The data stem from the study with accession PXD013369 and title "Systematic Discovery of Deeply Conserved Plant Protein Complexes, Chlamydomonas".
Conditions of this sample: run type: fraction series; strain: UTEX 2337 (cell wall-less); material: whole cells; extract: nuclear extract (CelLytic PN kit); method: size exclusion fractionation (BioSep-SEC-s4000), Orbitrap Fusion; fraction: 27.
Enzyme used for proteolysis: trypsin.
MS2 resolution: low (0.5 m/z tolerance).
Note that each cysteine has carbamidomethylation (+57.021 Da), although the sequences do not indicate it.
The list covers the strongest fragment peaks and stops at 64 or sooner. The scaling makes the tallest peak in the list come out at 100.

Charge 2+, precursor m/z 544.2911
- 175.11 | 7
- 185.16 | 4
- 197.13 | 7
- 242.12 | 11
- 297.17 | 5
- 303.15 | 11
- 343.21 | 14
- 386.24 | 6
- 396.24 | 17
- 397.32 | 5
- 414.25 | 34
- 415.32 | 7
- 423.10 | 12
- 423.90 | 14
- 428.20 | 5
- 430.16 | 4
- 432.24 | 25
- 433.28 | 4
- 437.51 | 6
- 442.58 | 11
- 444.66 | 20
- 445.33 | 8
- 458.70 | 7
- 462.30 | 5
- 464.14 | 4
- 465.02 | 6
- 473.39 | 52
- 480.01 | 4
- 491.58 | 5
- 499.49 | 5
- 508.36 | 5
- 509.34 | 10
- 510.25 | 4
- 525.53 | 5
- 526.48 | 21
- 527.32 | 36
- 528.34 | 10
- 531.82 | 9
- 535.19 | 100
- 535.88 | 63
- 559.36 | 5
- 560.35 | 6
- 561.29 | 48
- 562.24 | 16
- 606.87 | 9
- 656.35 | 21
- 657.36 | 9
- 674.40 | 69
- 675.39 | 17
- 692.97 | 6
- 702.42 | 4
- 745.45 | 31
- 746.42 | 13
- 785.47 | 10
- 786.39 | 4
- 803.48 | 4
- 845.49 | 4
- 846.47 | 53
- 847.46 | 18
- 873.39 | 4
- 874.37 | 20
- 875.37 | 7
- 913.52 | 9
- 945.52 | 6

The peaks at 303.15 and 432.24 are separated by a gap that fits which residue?
A difference of 129.09 is observed; it matches glutamate (E), residue mass 129.04.

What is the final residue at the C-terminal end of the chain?
R = arginine.

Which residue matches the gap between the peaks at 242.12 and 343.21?
The gap comes to 101.09. The residue that fits is threonine (T), residue mass 101.05.

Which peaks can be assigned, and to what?
175.11 [y(1)], 242.12 [b(3)], 303.15 [y(2)], 343.21 [b(4)], 386.24 [a(5)], 396.24 [b(5)-H2O], 397.32 [b(5)-H2O 13C], 414.25 [b(5)], 415.32 [b(5) 13C], 423.90 [y(7)^2], 432.24 [y(3)], 433.28 [y(3) 13C], 473.39 [y(8)^2], 509.34 [b(6)-H2O], 510.25 [b(6)-H2O 13C], 527.32 [b(6)], 528.34 [b(6) 13C], 535.19 [prec-H2O^2], 561.29 [y(4)], 562.24 [y(4) 13C], 656.35 [b(7)], 674.40 [y(5)], 675.39 [y(5) 13C], 745.45 [y(6)], 746.42 [y(6) 13C], 785.47 [b(8)], 786.39 [b(8) 13C], 846.47 [y(7)], 847.46 [y(7) 13C], 913.52 [b(9)], 945.52 [y(8)]

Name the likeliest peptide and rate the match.
AAVTALEEQR (99%)